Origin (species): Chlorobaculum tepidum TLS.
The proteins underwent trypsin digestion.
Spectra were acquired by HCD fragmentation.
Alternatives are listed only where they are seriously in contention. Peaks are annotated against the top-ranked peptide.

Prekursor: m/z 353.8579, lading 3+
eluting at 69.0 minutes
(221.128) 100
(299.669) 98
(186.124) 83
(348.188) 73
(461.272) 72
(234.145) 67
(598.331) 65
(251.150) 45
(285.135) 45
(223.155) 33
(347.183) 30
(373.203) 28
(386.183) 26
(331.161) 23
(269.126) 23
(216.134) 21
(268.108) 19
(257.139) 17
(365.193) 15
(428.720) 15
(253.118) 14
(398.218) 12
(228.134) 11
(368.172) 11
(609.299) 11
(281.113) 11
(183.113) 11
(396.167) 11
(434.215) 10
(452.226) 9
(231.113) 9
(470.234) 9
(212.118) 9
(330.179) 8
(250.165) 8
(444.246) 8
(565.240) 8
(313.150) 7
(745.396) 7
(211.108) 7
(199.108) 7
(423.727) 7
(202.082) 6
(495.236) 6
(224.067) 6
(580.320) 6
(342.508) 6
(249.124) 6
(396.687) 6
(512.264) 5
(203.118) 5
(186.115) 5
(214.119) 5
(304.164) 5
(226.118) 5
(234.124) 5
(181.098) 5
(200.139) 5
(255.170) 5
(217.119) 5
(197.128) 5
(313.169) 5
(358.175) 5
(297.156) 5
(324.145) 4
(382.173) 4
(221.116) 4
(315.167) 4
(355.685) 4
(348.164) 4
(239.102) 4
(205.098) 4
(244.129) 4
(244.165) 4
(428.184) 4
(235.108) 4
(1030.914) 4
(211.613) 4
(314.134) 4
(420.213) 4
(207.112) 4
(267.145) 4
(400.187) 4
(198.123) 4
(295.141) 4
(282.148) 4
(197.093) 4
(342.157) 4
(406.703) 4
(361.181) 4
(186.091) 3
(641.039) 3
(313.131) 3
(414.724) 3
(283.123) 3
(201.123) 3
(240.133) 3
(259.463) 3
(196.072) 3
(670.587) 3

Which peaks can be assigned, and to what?
183.113 VT-H2O internal, 186.124 a2, 197.093 b2-NH3, 200.139 LN-CO internal, 201.123 VT internal, 202.082 NS internal, 214.119 b2, 216.134 y2-H2O, 217.119 y2-NH3, 221.128 TF-CO internal, 223.155 HL-CO internal, 228.134 LN internal, 231.113 TF-H2O internal, 234.145 y2, 249.124 TF internal, 251.150 HL internal, 257.139 FH-CO internal, 285.135 FH internal, 297.156 b3-H2O, 299.669 y5++, 315.167 b3, 330.179 y3-H2O, 331.161 y3-NH3, 348.188 y3, 365.193 HLN internal, 368.172 TFH-H2O internal, 373.203 y6++, 386.183 TFH internal, 398.218 FHL internal, 414.724 y7-H2O++, 423.727 y7++, 444.246 y4-NH3, 452.226 HLNS internal, 461.272 y4, 512.264 FHLN internal, 580.320 y5-H2O, 598.331 y5, 745.396 y6

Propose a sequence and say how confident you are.
NVTFHLNSK
Chance of being right: 0.99

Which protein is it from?
Peptide ABC transporter, periplasmic peptide-binding protein, putative (CT1420, Q8KCJ8), residues 109 to 117.

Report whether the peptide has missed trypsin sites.
None were missed.

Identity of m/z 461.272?
m/z 461.272 is labelled y4, which refers to the last 4 residues (LNSK), charge 1+.

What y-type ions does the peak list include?
y2, y3, y4, y5, y6 and y7.